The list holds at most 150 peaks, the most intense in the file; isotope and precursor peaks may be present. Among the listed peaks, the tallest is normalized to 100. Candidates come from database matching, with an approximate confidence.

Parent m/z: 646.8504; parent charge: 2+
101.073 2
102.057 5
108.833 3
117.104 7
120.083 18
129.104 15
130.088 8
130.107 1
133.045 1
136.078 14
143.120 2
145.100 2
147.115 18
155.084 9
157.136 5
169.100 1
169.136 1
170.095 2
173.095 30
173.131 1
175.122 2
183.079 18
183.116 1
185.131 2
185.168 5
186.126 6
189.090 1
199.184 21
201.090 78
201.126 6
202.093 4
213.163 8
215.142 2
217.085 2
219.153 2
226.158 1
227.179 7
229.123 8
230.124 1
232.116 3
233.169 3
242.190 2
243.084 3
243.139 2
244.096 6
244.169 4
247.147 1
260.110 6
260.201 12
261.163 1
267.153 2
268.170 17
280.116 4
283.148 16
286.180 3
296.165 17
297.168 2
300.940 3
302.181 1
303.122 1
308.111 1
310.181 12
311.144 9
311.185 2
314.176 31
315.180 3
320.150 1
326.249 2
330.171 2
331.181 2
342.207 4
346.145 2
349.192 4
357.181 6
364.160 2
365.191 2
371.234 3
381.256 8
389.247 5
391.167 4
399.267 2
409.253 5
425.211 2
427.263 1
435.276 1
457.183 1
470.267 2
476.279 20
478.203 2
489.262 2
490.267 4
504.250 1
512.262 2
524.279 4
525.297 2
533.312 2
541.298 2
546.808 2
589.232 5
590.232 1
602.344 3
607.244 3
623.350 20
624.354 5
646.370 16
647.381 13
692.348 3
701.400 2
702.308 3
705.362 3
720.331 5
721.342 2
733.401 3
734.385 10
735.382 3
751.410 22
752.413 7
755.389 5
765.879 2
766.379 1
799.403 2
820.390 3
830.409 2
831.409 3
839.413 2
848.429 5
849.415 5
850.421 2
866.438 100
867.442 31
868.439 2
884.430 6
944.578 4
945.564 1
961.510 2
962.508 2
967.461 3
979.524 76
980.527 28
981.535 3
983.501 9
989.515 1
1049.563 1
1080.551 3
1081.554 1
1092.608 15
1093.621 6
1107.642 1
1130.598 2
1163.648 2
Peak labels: {"101.073": "Q immonium", "102.057": "a1", "120.083": "F immonium", "129.104": "y1-H2O", "130.088": "y1-NH3", "130.107": "y1-H2O 13C", "147.115": "y1", "157.136": "int AI-CO", "173.095": "a2", "183.079": "b2-H2O", "185.131": "int AI", "189.090": "int SE-CO", "199.184": "int II-CO", "201.090": "b2", "201.126": "int ID-CO", "202.093": "b2 13C", "215.142": "int EL-CO", "217.085": "int SE", "227.179": "int II", "229.123": "int ID", "230.124": "int ID 13C", "242.190": "y2-H2O", "243.139": "int EL", "244.096": "int DQ", "260.201": "y2", "286.180": "a3", "296.165": "b3-H2O", "297.168": "b3-H2O 13C", "314.176": "b3", "315.180": "b3 13C", "330.171": "int SEL", "342.207": "int IID", "357.181": "int IDQ", "371.234": "y3-H2O", "389.247": "y3", "391.167": "int DQF", "399.267": "a4", "409.253": "b4-H2O", "425.211": "y7-NH3^2", "427.263": "b4", "470.267": "int IIDQ", "476.279": "y4", "478.203": "int DQFS", "490.267": "y8^2", "504.250": "int IDQF", "524.279": "b5-H2O", "546.808": "y9^2", "623.350": "y5", "624.354": "y5 13C", "733.401": "y6-H2O", "734.385": "y6-NH3", "735.382": "y6-NH3 13C", "751.410": "y6", "752.413": "y6 13C", "799.403": "b7-H2O", "848.429": "y7-H2O", "849.415": "y7-NH3", "850.421": "y7-NH3 13C", "866.438": "y7", "867.442": "y7 13C", "868.439": "y7 13C2", "961.510": "y8-H2O", "962.508": "y8-H2O 13C", "979.524": "y8", "980.527": "y8 13C", "981.535": "y8 13C2", "1092.608": "y9", "1093.621": "y9 13C", "1163.648": "y10"}
Likeliest peptide: EAIIDQFSELK (0.99)
Chemical formula: C58H93N13O20
Calculated mass: 1291.6660 Da
Error: +15.7 ppm
Matched intensity: 71%

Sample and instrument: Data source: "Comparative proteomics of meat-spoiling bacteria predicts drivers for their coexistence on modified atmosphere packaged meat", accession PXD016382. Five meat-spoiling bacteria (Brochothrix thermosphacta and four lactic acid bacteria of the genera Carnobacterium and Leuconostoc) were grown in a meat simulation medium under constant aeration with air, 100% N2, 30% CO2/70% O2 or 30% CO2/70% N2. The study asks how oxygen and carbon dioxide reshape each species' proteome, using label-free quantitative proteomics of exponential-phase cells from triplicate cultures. Sample details: material: bacterial cells; medium: meat simulation medium; time: exponential growth phase. The protease used was trypsin. Run on Q Exactive HF-X, fragmented with HCD.